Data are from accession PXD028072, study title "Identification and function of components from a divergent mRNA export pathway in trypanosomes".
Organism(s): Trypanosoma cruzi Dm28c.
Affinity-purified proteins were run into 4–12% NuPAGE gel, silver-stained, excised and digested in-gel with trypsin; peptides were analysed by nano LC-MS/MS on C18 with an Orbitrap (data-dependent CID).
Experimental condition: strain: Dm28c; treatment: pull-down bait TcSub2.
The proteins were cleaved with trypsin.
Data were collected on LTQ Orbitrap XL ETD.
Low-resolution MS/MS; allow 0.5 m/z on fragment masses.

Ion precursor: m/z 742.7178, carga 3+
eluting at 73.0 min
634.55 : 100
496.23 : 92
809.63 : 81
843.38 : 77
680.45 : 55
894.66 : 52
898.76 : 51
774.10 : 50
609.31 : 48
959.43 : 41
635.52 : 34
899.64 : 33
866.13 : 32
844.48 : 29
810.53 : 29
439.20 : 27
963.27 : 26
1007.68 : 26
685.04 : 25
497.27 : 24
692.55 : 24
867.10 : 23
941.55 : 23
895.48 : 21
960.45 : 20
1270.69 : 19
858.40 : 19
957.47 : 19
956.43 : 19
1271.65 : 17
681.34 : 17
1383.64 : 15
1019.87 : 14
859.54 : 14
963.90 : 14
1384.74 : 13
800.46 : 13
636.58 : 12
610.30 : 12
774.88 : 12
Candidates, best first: {"VILDGC[Carbamidomethyl]SLTPDVLYALGYEK": "probable, 90%"}
PTMs: carbamidomethylation on C6; Elemental formula: C101H160N22O32S; Error: +1.2 ppm; Intensity explained: 76%; Cleavages seen: 9 of 19; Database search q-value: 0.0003; Order taken from the database: V1-I2, L3-L8, P10-V12, Y18-K20
Annotation: {"y3": 439.20, "y4": 496.23, "y5": 609.31, "y6": 680.45, "y7": 843.38, "y8": 956.43, "y11^2+": 634.55, "y12^2+": 685.04, "y18^2+": 1007.68, "b8": 858.40, "b9": 959.43, "b12": 1270.69, "b13": 1383.64, "b13^2+": 692.55, "b14^2+": 774.10, "b15^2+": 809.63, "b16^2+": 866.13, "b17^2+": 894.66, "b9-18": 941.55, "b15-18^2+": 800.46, "y4 iso1": 497.27, "y5 iso1": 610.30, "y6 iso1": 681.34, "y7 iso1": 844.48, "b9 iso1": 960.45, "b12 iso1": 1271.65, "b13 iso1": 1384.74}